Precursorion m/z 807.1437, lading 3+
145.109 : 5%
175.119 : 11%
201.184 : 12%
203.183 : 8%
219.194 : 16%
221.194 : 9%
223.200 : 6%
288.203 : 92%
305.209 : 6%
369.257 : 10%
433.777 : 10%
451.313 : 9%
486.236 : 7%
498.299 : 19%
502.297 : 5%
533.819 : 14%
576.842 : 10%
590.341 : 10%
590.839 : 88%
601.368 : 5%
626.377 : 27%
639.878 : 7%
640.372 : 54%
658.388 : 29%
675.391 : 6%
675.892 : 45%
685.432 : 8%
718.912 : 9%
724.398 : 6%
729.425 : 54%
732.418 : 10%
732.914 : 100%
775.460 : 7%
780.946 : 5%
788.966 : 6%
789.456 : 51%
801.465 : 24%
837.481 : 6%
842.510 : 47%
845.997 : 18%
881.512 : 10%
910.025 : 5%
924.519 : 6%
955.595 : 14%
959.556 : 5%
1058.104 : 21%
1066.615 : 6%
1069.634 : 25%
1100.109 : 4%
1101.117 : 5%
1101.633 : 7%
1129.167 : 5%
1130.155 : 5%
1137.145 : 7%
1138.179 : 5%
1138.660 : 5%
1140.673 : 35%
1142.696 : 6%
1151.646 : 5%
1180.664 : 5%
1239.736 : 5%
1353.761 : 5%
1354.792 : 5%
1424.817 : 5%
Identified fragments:
- b8++, 732.914
- y2, 288.203
- b5++, 590.839
- y7, 729.425
- b6++, 640.372
- b9++, 789.456
- y8, 842.510
- b7++, 675.892
- y11, 1140.673
- y6, 658.388
- y10, 1069.634
- prec-NH3+++, 801.465
- b15-NH3++, 1058.104
- b3++, 498.299
- b10++, 845.997
- b4++, 533.819
- y9, 955.595
- y1, 175.119
- b11++, 881.512
- b1++, 369.257
- b2++, 433.777
- b4, 1066.615
- b10-NH3++, 837.481
- intact tag, 305.209
- b8-NH3++, 724.398
- b12++, 910.025
- y4, 502.297
- y12, 1239.736
- y13, 1353.761
- b5, 1180.664
- y14, 1424.817
- b13++, 959.556
- b9-NH3++, 780.946
- y5, 601.368
Candidate: (+304.21)-K(+304.21)EEANVANLLAGVVDLR 99%
Monoisotopic mass: 2418.4056 Da | Mass error: +1.5 ppm | Source protein: SWIRM domain-containing protein (PTTT1_LOCUS28232, A0A8J9S944) | Position in protein: 614-630 | Measured neutral mass: 2418.409 Da | Residues the ladder does not order: V14-D15

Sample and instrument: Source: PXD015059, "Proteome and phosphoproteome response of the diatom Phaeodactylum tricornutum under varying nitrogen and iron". Species of origin: Phaeodactylum tricornutum. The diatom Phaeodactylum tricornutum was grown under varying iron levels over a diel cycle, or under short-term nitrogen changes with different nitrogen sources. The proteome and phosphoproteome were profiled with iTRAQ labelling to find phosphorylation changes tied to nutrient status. Sample conditions: material: cells. Protein cleavage by trypsin. Acquired on LTQ Orbitrap Velos.